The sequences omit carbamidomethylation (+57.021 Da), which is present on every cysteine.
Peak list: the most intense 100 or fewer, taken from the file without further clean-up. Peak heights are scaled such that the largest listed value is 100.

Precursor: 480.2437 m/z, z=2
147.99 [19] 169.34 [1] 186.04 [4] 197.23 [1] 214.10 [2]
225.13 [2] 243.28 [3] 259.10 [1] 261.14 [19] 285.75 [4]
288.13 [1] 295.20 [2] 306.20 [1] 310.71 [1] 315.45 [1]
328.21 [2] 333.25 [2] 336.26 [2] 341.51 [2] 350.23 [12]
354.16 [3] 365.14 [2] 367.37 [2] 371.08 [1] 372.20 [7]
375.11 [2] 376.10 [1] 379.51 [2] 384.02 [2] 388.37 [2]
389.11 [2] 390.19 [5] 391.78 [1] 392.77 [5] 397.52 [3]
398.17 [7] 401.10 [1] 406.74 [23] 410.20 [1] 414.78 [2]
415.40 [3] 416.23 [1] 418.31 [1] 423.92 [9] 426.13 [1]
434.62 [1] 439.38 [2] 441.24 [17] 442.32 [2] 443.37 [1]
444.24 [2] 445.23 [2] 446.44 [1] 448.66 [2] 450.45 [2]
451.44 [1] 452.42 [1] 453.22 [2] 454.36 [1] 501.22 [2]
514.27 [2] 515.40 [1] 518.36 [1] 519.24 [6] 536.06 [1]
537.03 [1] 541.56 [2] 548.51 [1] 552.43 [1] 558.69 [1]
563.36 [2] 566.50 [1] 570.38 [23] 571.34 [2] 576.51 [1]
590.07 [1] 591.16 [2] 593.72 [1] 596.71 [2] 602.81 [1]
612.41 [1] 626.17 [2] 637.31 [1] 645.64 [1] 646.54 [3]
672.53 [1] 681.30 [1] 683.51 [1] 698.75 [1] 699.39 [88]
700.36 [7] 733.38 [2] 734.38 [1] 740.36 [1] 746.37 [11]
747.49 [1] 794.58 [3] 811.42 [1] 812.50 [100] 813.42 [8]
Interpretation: RGNIEELE [0.99]
Modified residues: none; Precursor mass error: +0.9 ppm; Share of listed intensity explained: 71%; Bond coverage: 5 of 7; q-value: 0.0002; Observed mass: 958.473 Da; Order not fixed by the main ion series: R1-G2, N3-I4
Peaks accounted for: 147.99: y1; 261.14: y2; 390.19: y3; 519.24: y4; 746.37: y6; 214.10: b2; 441.24: b4; 570.38: b5; 699.39: b6; 350.23: b6(2+); 812.50: b7; 406.74: b7(2+); 372.20: y3-H2O; 186.04: a2; 442.32: b4 13C; 571.34: b5 13C; 700.36: b6 13C; 747.49: y6 13C; 813.42: b7 13C

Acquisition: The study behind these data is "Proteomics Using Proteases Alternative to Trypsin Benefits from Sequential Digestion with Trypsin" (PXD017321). Species: Schizosaccharomyces pombe OY26. Sample details: strain: oy26; material: whole cell lysate; extract: in-gel digest with GluC. The digest was prepared with Glu-C. Measured on LTQ Orbitrap Elite (CID). The fragment scans are low resolution (about ±0.5 m/z).